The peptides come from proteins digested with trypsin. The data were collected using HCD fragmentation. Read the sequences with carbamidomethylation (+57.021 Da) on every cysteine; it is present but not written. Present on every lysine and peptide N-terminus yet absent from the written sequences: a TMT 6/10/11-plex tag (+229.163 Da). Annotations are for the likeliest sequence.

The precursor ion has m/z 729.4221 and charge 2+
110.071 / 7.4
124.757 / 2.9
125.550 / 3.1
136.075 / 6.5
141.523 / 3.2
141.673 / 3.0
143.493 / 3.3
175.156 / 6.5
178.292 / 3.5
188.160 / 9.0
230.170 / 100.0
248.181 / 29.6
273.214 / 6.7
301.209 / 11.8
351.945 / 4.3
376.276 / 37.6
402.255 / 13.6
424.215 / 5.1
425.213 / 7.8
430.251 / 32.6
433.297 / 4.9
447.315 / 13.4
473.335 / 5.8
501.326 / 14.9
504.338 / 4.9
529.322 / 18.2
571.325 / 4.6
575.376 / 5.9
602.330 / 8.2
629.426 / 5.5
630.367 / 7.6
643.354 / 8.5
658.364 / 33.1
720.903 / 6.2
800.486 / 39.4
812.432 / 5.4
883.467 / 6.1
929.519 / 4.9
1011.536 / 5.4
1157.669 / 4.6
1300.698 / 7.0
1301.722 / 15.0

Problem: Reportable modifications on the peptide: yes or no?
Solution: None to report.

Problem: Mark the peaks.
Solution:
m/z 230.17: intact tag
m/z 800.49: y6
m/z 376.28: y1
m/z 658.36: b4
m/z 430.25: b2
m/z 529.32: b3
m/z 501.33: a3
m/z 402.26: a2
m/z 447.32: y2
m/z 301.21: b1
m/z 425.21: int. PGAQA
m/z 630.37: a4
m/z 273.21: a1
m/z 720.90: precursor-NH3^2
m/z 883.47: b7
m/z 575.38: y3
m/z 1011.54: b8
m/z 812.43: b6
m/z 929.52: y7

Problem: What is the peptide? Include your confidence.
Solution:
1. AEVEPGAQAK: 99%

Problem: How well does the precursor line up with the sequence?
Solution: Taking 729.4218 as the calculated m/z, the error equals +0.3 ppm.

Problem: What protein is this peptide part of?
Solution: G-protein coupled receptor-associated sorting protein 1 (Gprasp1, Q5U4C1, Mus musculus), residues 4 to 13.

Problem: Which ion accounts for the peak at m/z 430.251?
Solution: Peak at m/z 430.251, assigned b2: the first 2 residues (AE), charge 1+.

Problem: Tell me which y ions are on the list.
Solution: y1, y2, y3, y6 and y7.